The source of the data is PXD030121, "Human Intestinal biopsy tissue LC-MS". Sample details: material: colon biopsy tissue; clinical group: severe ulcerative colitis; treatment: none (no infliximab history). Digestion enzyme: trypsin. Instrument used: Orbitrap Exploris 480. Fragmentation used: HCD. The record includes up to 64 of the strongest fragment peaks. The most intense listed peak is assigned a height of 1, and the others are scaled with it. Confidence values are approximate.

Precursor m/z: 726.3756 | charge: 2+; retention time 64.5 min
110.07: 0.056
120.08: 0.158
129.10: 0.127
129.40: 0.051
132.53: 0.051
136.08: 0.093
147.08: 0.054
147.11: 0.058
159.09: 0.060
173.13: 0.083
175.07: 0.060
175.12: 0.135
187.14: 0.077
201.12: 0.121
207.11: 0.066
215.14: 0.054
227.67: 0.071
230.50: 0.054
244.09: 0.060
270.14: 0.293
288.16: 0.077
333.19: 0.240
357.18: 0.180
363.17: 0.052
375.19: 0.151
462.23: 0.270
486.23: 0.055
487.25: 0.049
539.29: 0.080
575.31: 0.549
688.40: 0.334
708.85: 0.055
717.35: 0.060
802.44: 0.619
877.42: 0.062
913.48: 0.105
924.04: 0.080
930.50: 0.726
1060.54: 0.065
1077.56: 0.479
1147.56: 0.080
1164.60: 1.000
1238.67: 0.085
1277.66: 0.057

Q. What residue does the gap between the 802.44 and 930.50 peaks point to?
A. They sit 128.06 apart, and that matches glutamine (Q) (residue mass 128.06).

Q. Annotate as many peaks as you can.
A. 175.12 -> y1; 333.19 -> y3; 462.23 -> y4; 575.31 -> y5; 688.40 -> y6; 802.44 -> y7; 930.50 -> y8; 1077.56 -> y9; 539.29 -> y9++; 1164.60 -> y10; 1277.66 -> y11; 175.07 -> b2; 288.16 -> b3; 375.19 -> b4; 913.48 -> y8-NH3; 1060.54 -> y9-NH3; 1147.56 -> y10-NH3; 270.14 -> b3-H2O; 357.18 -> b4-H2O; 147.08 -> a2; 173.13 -> int. SI-CO; 201.12 -> int. SI; 120.08 -> immonium F

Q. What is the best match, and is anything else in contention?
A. SSISFQNIIEGTR
Confidence: 0.99
Alternative assignments: none in contention

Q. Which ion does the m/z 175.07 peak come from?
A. The identity of the m/z 175.07 peak is b2: the first 2 residues (SS), charge 1+.

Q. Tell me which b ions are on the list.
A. b2, b3 and b4.

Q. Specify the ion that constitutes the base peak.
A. It is y10 at m/z 1164.60: the last 10 residues (SFQNIIEGTR), charge 1+.

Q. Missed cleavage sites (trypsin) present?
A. No missed cleavages.